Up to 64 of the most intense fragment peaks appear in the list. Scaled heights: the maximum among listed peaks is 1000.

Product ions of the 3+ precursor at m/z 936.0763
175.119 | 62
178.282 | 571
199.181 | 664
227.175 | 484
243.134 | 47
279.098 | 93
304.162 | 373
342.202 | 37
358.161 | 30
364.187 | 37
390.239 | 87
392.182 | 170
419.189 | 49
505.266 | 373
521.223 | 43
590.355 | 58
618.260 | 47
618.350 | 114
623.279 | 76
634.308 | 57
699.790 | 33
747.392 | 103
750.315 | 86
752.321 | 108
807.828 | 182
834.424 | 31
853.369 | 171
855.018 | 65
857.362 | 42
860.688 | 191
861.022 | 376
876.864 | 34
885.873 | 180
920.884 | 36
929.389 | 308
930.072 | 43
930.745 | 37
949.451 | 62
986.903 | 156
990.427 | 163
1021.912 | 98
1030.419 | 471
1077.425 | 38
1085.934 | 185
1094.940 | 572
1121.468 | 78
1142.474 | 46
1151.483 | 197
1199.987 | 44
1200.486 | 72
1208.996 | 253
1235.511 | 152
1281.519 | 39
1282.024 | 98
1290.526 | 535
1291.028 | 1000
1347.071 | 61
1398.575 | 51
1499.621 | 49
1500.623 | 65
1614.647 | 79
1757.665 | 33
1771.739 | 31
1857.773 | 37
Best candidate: IIYDIESDSGVDTYNMHTEGFDER
How sure: 99%
Modifications: none | Calculated monoisotopic mass: 2805.2076 Da | Precursor error: -0.2 ppm | Share of listed intensity explained: 91% | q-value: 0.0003 | From protein: Chemotaxis protein CheV (cheV, P37599) | Species: Bacillus subtilis
Peaks accounted for: 175.119 -> y1+, 304.162 -> y2+, 419.189 -> y3+, 623.279 -> y5+, 752.321 -> y6+, 853.369 -> y7+, 990.427 -> y8+, 1121.468 -> y9+, 1235.511 -> y10+, 618.260 -> y10++, 1398.575 -> y11+, 699.790 -> y11++, 1499.621 -> y12+, 750.315 -> y12++, 1614.647 -> y13+, 807.828 -> y13++, 857.362 -> y14++, 885.873 -> y15++, 1857.773 -> y16+, 929.389 -> y16++, 986.903 -> y17++, 1030.419 -> y18++, 1094.940 -> y19++, 1151.483 -> y20++, 1208.996 -> y21++, 1290.526 -> y22++, 860.688 -> y22+++, 1347.071 -> y23++, 227.175 -> b2+, 390.239 -> b3+, 505.266 -> b4+, 618.350 -> b5+, 747.392 -> b6+, 834.424 -> b7+, 949.451 -> b8+, 876.864 -> y15-H2O++, 920.884 -> y16-NH3++, 1021.912 -> y18-NH3++, 1085.934 -> y19-H2O++, 1142.474 -> y20-H2O++, 1199.987 -> y21-H2O++, 1200.486 -> y21-NH3++, 1281.519 -> y22-H2O++, 1282.024 -> y22-NH3++, 199.181 -> a2+, 590.355 -> a5+, 930.072 -> precursor-H2O+++, 243.134 -> internal-IE, 279.098 -> internal-YD, 358.161 -> internal-DIE, 392.182 -> internal-IYD, 521.223 -> internal-YDIE, 861.022 -> y22+++ 13C, 1291.028 -> y22++ 13C, 1500.623 -> y12+ 13C

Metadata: Derived from Bacillus subtilis subsp. subtilis str. 168. Sample details: strain: 168; material: cells, soluble proteome; treatment: in-cell crosslinking with DSSO; extract: crosslinked peptides enriched by cation exchange and size exclusion chromatography. Cleaved with trypsin. Note that the instrument was Orbitrap Fusion Lumos.